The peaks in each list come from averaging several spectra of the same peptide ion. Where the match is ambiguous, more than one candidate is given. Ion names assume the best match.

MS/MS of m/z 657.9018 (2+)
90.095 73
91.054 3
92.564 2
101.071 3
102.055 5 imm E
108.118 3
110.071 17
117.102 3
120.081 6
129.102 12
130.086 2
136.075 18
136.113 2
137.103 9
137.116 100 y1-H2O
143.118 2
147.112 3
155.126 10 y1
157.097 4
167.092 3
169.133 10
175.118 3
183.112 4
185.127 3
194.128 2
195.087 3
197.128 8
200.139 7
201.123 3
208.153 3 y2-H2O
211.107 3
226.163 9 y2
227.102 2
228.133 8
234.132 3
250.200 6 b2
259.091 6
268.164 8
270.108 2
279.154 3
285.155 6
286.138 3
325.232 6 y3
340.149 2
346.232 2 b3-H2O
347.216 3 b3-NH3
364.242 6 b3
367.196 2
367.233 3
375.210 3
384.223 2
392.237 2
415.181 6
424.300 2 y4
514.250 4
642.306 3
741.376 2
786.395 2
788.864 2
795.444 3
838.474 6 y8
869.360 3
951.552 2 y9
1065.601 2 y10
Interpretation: LK[Label:13C(6)15N(2)]NLGVEEVVAK[Label:13C(6)15N(2)] [probable, 90%]
Calculated mass: 1313.7889 Da
Bonds covered: 7 of 11
Protein: Putative monooxygenase YdhR (ydhR, P0ACX3)
Residues whose order the peaks leave open: L1-K2, G5-E8

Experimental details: Species: Escherichia coli. MS/MS fragmentation: HCD.